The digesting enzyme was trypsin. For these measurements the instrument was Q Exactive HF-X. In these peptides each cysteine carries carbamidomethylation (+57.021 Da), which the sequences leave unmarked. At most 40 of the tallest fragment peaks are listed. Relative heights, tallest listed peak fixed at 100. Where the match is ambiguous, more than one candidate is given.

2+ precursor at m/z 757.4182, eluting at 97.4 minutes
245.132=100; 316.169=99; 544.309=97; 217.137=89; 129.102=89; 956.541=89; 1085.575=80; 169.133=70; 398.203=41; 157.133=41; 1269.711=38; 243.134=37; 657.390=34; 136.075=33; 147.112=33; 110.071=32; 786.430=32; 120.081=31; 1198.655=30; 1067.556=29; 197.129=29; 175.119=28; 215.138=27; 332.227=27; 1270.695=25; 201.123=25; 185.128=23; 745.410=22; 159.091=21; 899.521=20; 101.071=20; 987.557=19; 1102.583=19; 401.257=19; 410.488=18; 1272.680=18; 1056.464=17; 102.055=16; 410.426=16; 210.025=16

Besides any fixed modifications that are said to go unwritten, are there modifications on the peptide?
No, there is none to report.

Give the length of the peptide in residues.
The peptide has 14 residues.

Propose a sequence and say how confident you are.
LMAIEGLELPDGKK - near certain

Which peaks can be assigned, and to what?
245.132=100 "b2"; 316.169=99 "b3"; 544.309=97 "y5"; 217.137=89 "a2"; 129.102=89 "y1-H2O"; 956.541=89 "y9"; 1085.575=80 "y10"; 169.133=70 "unassigned"; 398.203=41 "internal-PDGK"; 157.133=41 "internal-AI-CO"; 1269.711=38 "y12"; 243.134=37 "internal-IE"; 657.390=34 "y6"; 136.075=33 "unassigned"; 147.112=33 "y1"; 110.071=32 "unassigned"; 786.430=32 "y7"; 120.081=31 "unassigned"; 1198.655=30 "y11"; 1067.556=29 "y10-H2O"; 197.129=29 "unassigned"; 175.119=28 "unassigned"; 215.138=27 "internal-IE-CO"; 332.227=27 "y3"; 1270.695=25 "unassigned"; 201.123=25 "unassigned"; 185.128=23 "internal-AI"; 745.410=22 "unassigned"; 159.091=21 "unassigned"; 899.521=20 "y8"; 101.071=20 "unassigned"; 987.557=19 "unassigned"; 1102.583=19 "unassigned"; 401.257=19 "unassigned"; 410.488=18 "unassigned"; 1272.680=18 "unassigned"; 1056.464=17 "unassigned"; 102.055=16 "imm E"; 410.426=16 "unassigned"; 210.025=16 "unassigned"

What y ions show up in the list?
y1, y3, y5, y6, y7, y8, y9, y10, y11 and y12.

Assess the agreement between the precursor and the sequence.
A theoretical m/z of 757.4184 puts the error at -0.2 ppm.

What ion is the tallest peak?
m/z 245.132 represents b2, namely the first 2 residues (LM), charge 1+.

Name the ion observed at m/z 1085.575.
For m/z 1085.575, the assignment is y10: the last 10 residues (EGLELPDGKK), charge 1+.